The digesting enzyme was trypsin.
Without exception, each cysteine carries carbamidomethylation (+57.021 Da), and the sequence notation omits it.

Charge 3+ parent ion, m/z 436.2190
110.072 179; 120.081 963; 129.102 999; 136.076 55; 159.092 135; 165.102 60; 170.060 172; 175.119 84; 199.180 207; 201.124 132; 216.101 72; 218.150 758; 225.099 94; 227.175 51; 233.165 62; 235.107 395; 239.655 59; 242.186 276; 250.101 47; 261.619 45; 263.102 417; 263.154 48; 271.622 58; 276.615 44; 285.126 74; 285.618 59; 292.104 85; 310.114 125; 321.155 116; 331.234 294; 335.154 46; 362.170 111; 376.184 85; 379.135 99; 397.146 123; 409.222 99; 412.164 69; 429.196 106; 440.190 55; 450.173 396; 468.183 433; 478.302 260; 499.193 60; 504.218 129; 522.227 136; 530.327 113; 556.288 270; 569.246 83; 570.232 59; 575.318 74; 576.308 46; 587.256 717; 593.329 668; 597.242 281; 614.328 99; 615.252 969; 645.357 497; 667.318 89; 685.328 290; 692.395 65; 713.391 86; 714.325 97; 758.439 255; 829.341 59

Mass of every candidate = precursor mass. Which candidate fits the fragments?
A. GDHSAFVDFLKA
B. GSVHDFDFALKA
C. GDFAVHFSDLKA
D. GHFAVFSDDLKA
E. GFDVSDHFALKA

Candidate A: GDHSAFVDFLKA.

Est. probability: 99%
Identified fragments: 110.07: imm(H), 120.08: imm(F), 201.12: y2-NH3, 218.15: y2, 225.10: HS internal, 235.11: DF-CO internal, 239.66: y4++, 242.19: LK internal, 263.10: DF internal, 292.10: b3-H2O, 310.11: b3, 331.23: y3, 362.17: FVD internal, 376.18: DFL internal, 379.14: b4-H2O, 397.15: b4, 440.19: a5, 450.17: b5-H2O, 468.18: b5, 478.30: y4, 575.32: y5-H2O, 576.31: y5-NH3, 587.26: a6, 593.33: y5, 597.24: b6-H2O, 615.25: b6, 692.40: y6, 714.33: b7, 829.34: b8